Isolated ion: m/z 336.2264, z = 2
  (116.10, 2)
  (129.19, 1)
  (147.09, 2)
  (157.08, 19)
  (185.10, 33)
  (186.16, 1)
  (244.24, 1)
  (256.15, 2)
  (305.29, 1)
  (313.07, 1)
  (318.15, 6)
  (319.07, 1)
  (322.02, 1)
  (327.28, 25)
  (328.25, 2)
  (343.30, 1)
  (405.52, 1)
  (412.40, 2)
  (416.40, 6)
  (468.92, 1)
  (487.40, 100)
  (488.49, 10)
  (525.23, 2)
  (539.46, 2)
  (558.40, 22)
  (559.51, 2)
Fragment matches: 147.09 y1 | 157.08 a2 | 185.10 b2 | 327.28 precursor-H2O²⁺ | 416.40 y4 | 487.40 y5 | 488.49 y5 13C | 525.23 b6 | 558.40 y6 | 559.51 y6 13C
Match: LAAGLVK
Est. probability: 0.98
Mods: none
Chemical formula: C31H58N8O8
Calculated monoisotopic mass: 670.4378 Da
Bonds covered: 4 of 6
Precursor neutral mass: 670.438 Da
Order not fixed by the main ion series: G4-V6

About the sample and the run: Taxonomy: Magallana gigas. Sample details: material: gill mitochondria. Digestion: trypsin. The fragments were produced by CID. Low-resolution MS/MS; allow 0.5 m/z on fragment masses.